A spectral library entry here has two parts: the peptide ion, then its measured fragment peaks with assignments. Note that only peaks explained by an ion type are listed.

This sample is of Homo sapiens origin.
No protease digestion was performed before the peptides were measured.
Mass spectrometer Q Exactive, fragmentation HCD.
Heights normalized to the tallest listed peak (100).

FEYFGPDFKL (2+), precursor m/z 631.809
102.0554,6 "immonium E"
120.0809,100 "immonium F"
132.1020,7 "y1+"
136.0758,27 "immonium Y"
249.1233,86 "a2+"
260.1970,14 "y2+"
270.1086,6 "GPD internal"
276.1707,10 "FK internal"
277.1182,95 "b2+"
283.1440,17 "YF-CO internal"
311.1378,6 "YF internal"
360.1561,5 "PDF internal"
368.1614,3 "YFG internal"
403.2196,19 "y7-H2O++"
407.2651,14 "y3+"
417.1771,15 "FGPD internal"
440.1816,20 "b3+"
488.2517,6 "PDFK internal"
619.3439,15 "y5+"
676.3652,51 "y6+"
823.4343,38 "y7+"
986.4991,61 "y8+"
1097.5231,3 "y9-H2O+"
1115.5466,11 "y9+"
P(correct): 99%

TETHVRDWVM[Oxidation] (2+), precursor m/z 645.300
102.0554,18 "immonium E"
110.0719,34 "immonium H"
166.0531,100 "y1+"
203.1024,46 "a2+"
231.0974,49 "b2+"
265.1204,39 "y2+"
479.7311,31 "y7++"
498.2553,21 "y8-CH4SO++"
513.2440,40 "b8++"
530.2581,59 "y8++"
562.7783,38 "b9++"
568.2738,9 "b5+"
613.3004,37 "p-CH4SO++"
636.2983,38 "p-H2O++"
722.3302,37 "y5+"
757.3962,9 "y6-CH4SO+"
821.3998,32 "y6+"
839.3973,27 "b7+"
894.4594,17 "y7-CH4SO+"
958.4457,20 "y7+"
1025.4773,27 "b8+"
1059.4993,24 "y8+"
1124.5524,43 "b9+"
P(correct): 99%

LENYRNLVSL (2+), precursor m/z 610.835
86.0970,100 "immonium L/I"
102.0552,9 "immonium E"
132.1019,27 "y1+"
136.0756,20 "immonium Y"
201.1236,9 "y2-H2O+"
215.1389,28 "a2+"
219.1338,50 "y2+"
243.1337,16 "b2+"
452.2365,7 "b7++"
545.2830,9 "b9++"
601.8282,15 "p-H2O++"
790.3807,11 "b6+"
875.4745,5 "a7+"
903.4684,24 "b7+"
974.5428,9 "a8+"
978.5364,14 "y8+"
1002.5370,37 "b8+"
1089.5686,7 "b9+"
P(correct): 99%

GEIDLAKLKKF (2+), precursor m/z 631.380
102.0554,71 "immonium E"
120.0809,97 "immonium F"
159.0765,65 "a2+"
166.0863,39 "y1+"
187.0713,100 "b2+"
294.1812,76 "y2+"
300.1562,24 "b3+"
370.2803,21 "KLK internal"
415.1826,43 "b4+"
422.2733,22 "y3+"
481.8039,24 "y8++"
538.3475,56 "y9++"
548.8400,61 "b10++"
663.4520,23 "y5+"
734.4943,46 "y6+"
840.4847,45 "b8+"
847.5765,32 "y7+"
962.6057,58 "y8+"
968.5874,26 "b9+"
P(correct): 99%